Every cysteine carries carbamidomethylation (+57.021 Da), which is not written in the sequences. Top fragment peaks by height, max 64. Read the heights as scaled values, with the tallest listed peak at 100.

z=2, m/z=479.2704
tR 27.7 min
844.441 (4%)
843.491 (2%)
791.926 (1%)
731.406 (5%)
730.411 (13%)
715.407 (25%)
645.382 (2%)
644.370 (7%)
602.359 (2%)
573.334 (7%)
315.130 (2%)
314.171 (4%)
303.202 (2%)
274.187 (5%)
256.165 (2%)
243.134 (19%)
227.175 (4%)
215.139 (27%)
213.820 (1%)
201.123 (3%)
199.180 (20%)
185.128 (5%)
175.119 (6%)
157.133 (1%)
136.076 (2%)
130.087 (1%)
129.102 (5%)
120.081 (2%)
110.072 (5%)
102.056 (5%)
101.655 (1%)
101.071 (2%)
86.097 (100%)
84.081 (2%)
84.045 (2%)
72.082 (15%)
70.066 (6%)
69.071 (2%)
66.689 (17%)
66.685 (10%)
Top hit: LEAAGLEVR
Confidence in the match: 0.99
Modified residues: none
Theoretical neutral mass: 956.5291 Da
Error: -3.0 ppm
Matched intensity: 65%
Species: Caulobacter vibrioides
Peaks accounted for: 175.119 (y1+); 274.187 (y2+); 573.334 (y5+); 644.370 (y6+); 715.407 (y7+); 243.134 (b2+); 314.171 (b3+); 215.139 (a2+); 72.082 (immonium V); 84.045 (immonium E-H2O); 86.097 (immonium L/I); 102.056 (immonium E)

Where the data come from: Taxonomy: Caulobacter vibrioides. The sample was digested using trypsin. Fragmentation by HCD; spectra measured on Q Exactive Plus.